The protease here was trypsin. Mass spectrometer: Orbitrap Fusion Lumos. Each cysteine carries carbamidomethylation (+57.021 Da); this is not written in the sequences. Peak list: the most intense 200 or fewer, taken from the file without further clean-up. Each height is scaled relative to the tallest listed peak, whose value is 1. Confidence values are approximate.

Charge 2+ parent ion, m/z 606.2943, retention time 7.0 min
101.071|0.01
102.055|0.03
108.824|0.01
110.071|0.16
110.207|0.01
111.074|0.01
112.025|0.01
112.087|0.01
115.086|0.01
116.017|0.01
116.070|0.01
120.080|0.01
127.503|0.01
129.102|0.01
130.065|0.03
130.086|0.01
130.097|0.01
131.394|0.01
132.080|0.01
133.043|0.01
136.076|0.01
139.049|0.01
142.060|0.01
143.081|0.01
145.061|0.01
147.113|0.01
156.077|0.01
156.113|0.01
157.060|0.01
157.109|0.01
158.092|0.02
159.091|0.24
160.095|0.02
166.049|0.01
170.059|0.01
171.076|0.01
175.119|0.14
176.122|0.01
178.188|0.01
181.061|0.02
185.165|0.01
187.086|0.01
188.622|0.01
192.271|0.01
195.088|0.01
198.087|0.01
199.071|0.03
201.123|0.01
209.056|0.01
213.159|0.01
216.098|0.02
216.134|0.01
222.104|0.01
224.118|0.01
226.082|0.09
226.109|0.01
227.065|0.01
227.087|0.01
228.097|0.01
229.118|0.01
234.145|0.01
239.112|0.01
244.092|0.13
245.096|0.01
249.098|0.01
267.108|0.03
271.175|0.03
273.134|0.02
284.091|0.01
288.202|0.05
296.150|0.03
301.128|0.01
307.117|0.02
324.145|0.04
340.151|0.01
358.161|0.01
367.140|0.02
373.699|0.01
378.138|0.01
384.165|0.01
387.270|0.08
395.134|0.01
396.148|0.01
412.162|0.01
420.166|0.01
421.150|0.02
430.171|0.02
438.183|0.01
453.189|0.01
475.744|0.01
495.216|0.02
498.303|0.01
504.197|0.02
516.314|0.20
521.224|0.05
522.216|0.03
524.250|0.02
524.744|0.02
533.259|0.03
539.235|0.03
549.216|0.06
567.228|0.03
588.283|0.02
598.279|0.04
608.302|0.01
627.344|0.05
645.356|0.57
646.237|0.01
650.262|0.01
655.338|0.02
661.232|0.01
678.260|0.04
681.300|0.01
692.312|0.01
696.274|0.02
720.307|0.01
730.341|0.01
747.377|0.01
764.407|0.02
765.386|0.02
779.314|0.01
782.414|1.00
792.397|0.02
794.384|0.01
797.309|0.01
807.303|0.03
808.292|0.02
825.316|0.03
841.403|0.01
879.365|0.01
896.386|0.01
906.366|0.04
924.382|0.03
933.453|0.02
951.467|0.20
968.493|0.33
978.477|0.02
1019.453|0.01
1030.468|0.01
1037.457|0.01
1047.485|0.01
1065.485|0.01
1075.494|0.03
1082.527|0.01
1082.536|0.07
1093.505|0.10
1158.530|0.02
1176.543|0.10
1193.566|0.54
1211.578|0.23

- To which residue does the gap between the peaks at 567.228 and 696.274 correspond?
  A difference of 129.046 is observed; it matches glutamate (E), residue mass 129.043.

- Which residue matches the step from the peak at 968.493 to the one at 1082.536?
  Observed difference: 114.043. Matching residue: asparagine (N). Residue mass: 114.043.

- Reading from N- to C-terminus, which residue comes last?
  Arginine (R).

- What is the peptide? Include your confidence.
  - ENWHEEVLR [very high, 99%]

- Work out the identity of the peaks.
  102.055 = a_1, 110.071 = immonium H, 111.074 = immonium H+i, 112.087 = immonium R-NH3, 157.109 = y_1-H2O, 158.092 = y_1-NH3, 159.091 = immonium W, 160.095 = immonium W+i, 175.119 = y_1, 176.122 = y_1+i, 185.165 = internal VL-CO, 201.123 = internal EV-CO, 213.159 = internal VL, 216.098 = a_2, 226.082 = b_2-H2O, 227.065 = b_2-NH3, 227.087 = b_2-H2O+i, 229.118 = internal EV, 239.112 = internal HE-CO, 244.092 = b_2, 245.096 = b_2+i, 249.098 = internal HE-H2O, 267.108 = internal HE, 271.175 = y_2-NH3, 273.134 = internal NW-CO, 288.202 = y_2, 296.150 = internal WH-CO, 301.128 = internal NW, 324.145 = internal WH, 340.151 = internal EEV-H2O, 358.161 = internal EEV, 378.138 = internal HEE-H2O, 387.270 = y_3, 396.148 = internal HEE, 412.162 = b_3-H2O, 430.171 = b_3, 453.189 = internal WHE, 475.744 = y_7-H2O(2+), 495.216 = internal HEEV, 498.303 = y_4-H2O, 516.314 = y_4, 533.259 = y_8-NH3(2+), 539.235 = a_4, 549.216 = b_4-H2O, 567.228 = b_4, 627.344 = y_5-H2O, 645.356 = y_5, 678.260 = b_5-H2O, 696.274 = b_5, 764.407 = y_6-H2O, 765.386 = y_6-NH3, 782.414 = y_6, 807.303 = b_6-H2O, 808.292 = b_6-NH3, 825.316 = b_6, 896.386 = a_7, 906.366 = b_7-H2O, 924.382 = b_7, 951.467 = y_7-NH3, 968.493 = y_7, 1019.453 = b_8-H2O, 1037.457 = b_8, 1082.536 = y_8, 1211.578 = prec

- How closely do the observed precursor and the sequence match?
  theoretical_mz=606.2938; error=+0.8 ppm.

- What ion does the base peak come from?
  m/z 782.414 is assigned as y_6, that is, the last 6 residues (HEEVLR), charge 1+.

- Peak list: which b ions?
  b2, b3, b4, b5, b6, b7 and b8.

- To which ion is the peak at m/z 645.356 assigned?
  m/z: 645.356 | Ion: y_5 | Description: the last 5 residues (EEVLR), charge 1+